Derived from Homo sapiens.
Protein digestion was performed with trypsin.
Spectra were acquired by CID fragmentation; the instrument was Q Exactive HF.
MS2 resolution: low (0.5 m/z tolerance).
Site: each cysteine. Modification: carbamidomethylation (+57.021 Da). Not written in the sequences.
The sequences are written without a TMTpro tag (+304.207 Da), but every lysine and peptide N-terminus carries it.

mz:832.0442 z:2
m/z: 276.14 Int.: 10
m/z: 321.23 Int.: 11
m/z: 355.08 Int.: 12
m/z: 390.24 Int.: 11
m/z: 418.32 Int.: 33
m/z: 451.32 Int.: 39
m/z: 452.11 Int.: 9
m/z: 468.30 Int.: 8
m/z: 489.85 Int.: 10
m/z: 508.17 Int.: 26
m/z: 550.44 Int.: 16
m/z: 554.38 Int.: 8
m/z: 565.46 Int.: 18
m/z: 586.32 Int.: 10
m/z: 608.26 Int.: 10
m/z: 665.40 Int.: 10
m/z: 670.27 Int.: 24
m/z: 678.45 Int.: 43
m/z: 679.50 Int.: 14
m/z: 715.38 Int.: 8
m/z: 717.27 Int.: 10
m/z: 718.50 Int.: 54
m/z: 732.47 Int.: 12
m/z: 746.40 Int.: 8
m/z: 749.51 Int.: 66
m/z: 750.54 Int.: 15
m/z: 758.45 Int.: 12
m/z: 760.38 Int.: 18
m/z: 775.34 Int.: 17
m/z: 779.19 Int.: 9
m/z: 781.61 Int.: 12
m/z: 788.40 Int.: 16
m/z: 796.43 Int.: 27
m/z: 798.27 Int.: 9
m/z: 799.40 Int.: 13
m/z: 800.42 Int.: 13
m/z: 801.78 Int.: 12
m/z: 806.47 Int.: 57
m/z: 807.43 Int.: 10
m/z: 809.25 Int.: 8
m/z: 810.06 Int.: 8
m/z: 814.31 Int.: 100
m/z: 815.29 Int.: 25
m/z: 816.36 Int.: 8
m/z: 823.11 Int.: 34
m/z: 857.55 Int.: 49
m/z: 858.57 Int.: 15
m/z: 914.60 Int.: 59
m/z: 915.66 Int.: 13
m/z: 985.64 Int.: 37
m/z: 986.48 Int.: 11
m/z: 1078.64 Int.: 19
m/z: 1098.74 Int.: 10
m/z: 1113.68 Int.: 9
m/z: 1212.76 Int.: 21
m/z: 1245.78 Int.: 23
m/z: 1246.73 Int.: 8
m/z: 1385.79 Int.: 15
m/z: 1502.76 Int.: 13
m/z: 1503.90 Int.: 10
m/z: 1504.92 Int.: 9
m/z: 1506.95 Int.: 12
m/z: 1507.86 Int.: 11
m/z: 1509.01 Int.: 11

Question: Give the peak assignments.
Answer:
b4 749.51
y6 914.60
b5 806.47
y5 857.55
b3 678.45
y1 451.32
y7 985.64
precursor-H2O++ 823.11
b1 418.32
y9 1245.78
b9 1212.76
y4 760.38
b2 565.46
y2 550.44
b4 iso1 750.54
y5 iso1 858.57
b3 iso1 679.50
y6 iso1 915.66
y7 iso1 986.48
a1 390.24
b5 iso1 807.43
y8 1098.74
b8 1113.68
y9 iso1 1246.73

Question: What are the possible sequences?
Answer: IFLAGPPLVK, near certain

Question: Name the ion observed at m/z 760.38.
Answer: m/z 760.38 is labelled y4, which refers to the last 4 residues (PLVK), charge 1+.